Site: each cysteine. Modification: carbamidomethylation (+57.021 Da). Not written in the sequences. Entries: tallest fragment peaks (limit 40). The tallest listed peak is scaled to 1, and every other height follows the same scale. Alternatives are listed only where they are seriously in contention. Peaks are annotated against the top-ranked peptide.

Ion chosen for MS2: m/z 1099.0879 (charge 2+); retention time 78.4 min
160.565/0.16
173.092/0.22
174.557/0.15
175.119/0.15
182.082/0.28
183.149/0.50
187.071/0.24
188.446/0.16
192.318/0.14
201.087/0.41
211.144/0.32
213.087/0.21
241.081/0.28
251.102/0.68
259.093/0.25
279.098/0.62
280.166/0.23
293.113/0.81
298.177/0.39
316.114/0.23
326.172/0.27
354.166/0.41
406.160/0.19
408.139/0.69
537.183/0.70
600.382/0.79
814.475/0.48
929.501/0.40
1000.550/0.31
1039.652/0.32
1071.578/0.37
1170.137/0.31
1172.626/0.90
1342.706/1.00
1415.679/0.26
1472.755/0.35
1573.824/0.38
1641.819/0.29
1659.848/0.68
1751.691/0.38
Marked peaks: 175.119 y1 | 280.166 PIS-H2O internal | 298.177 PIS internal | 326.172 LDP internal | 600.382 y5 | 814.475 y7 | 929.501 y8 | 1000.550 y9 | 1071.578 y10 | 1172.626 y11 | 1659.848 y16
Matches:
#1 VLDPISTEGLTAADVDQLALR (0.90)
Elemental formula: C95H161N25O34
Intensity explained: 31%
Bond coverage: 8 of 20
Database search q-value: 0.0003
From protein: 1-acyl-sn-glycerol-3-phosphate acyltransferase (MMYC01_206579, A0A175W0B8)
Residues: 241-261
Taxon: Madurella mycetomatis
Observed mass: 2196.161 Da

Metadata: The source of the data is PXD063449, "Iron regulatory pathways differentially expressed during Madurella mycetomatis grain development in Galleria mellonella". The material is from Madurella mycetomatis. Sample conditions: strain: MM55; material: mycelia; treatment: iron limitation; time: 7 days; medium: iron-deplete yeast nitrogen base with glucose and glutamine, pH 6.5; extract: SDS lysate, FASP tryptic digest. The proteins underwent trypsin digestion. Data were collected with HCD fragmentation on Q Exactive.